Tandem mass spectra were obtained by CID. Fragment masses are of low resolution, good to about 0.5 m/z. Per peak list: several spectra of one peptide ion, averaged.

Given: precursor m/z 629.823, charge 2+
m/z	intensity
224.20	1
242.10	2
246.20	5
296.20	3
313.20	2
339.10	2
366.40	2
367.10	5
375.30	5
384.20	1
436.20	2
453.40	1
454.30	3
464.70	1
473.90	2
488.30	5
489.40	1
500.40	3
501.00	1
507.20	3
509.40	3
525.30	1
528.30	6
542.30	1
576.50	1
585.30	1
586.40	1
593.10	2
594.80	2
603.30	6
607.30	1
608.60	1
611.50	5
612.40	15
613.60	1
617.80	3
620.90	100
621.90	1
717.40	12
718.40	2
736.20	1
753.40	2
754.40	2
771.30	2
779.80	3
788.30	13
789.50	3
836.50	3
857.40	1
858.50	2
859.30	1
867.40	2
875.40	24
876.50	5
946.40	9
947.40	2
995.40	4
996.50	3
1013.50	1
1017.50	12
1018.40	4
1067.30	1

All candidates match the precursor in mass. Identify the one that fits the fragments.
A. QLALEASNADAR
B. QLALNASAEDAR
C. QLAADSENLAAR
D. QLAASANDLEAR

Pick D, QLAASANDLEAR.

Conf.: 99%
Assignments: y2 at 246.20, b3-17 at 296.20, b4-17 at 367.10, y3 at 375.30, b5-17 at 454.30, y9^2 at 473.90, y4 at 488.30, y4 M+1 at 489.40, y10^2 at 509.40, y5 at 603.30, precursor-18^2 at 620.90, y6 at 717.40, y6 M+1 at 718.40, b8-18 at 753.40, y7 at 788.30, b9-17 at 867.40, y8 at 875.40, y8 M+1 at 876.50, y9 at 946.40, y9 M+1 at 947.40, b10-18 at 995.40, y10 at 1017.50, y10 M+1 at 1018.40